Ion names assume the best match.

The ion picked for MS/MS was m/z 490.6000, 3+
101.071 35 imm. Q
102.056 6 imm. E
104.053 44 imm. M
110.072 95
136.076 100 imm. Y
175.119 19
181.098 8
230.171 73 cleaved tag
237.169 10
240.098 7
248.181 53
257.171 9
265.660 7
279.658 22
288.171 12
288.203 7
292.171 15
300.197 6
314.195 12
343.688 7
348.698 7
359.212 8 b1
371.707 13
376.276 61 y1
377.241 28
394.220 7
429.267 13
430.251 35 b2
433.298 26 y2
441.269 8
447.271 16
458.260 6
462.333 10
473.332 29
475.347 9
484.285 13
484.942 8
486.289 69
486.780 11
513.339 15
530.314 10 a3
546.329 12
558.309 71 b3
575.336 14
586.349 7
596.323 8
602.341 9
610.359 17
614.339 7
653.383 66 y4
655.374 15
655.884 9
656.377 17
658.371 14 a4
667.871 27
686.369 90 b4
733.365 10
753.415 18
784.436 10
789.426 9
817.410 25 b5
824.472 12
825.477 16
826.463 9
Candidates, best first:
#1 (tmt)-EAQQMYGGK(tmt): 0.99
PTMs: a TMT 6/10/11-plex tag on the N-terminus and a TMT 6/10/11-plex tag on K9 | Precursor mass error: +2.2 ppm | Residues the ladder does not order: Y6-G7

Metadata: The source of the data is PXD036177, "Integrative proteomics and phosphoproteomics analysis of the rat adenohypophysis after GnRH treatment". In terms of species, the sample is from Rattus norvegicus. The sample was digested using trypsin. How were the spectra acquired? On Q Exactive HF, using HCD.